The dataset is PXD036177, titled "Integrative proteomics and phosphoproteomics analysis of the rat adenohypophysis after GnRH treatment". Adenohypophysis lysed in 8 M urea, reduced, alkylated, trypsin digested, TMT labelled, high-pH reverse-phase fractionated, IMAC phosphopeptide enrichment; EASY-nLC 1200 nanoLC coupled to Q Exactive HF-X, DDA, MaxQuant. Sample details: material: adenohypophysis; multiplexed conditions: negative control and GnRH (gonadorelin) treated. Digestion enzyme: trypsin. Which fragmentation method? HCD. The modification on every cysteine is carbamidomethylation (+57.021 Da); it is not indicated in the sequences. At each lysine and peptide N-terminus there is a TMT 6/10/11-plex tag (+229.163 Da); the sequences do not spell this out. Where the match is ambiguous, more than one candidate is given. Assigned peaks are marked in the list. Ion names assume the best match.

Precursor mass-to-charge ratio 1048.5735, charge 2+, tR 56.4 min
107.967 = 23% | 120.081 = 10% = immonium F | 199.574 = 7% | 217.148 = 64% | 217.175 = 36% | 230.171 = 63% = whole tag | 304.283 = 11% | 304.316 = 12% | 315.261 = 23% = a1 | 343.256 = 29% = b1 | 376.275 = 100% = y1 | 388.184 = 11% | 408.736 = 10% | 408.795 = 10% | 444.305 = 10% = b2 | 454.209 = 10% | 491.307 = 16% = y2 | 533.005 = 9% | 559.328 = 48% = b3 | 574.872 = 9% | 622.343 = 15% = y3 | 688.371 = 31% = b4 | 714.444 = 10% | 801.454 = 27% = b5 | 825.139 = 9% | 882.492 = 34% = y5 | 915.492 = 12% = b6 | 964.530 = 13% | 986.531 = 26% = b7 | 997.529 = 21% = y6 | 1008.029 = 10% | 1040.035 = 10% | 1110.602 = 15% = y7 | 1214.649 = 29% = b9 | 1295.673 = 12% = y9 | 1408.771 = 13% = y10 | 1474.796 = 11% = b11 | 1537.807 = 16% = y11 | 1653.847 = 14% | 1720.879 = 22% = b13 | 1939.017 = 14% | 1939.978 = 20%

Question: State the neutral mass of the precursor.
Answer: 2095.132 Da, from (m/z − 1.00728) × 2.

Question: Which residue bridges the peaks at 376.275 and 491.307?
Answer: Between the peaks lies a gap of 115.032, matching aspartate (D), for which the residue mass is 115.027.

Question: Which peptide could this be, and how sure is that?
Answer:
- ITDEINAIDFLMDK: 99%

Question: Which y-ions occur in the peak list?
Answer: y1, y2, y3, y5, y6, y7, y9, y10 and y11.

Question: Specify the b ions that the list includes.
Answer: b1, b2, b3, b4, b5, b6, b7, b9, b11 and b13.

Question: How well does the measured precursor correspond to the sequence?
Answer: The theoretical value, m/z 1048.5711, yields a relative error of +2.3 ppm.

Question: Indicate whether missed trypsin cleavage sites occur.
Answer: Missed sites: 0.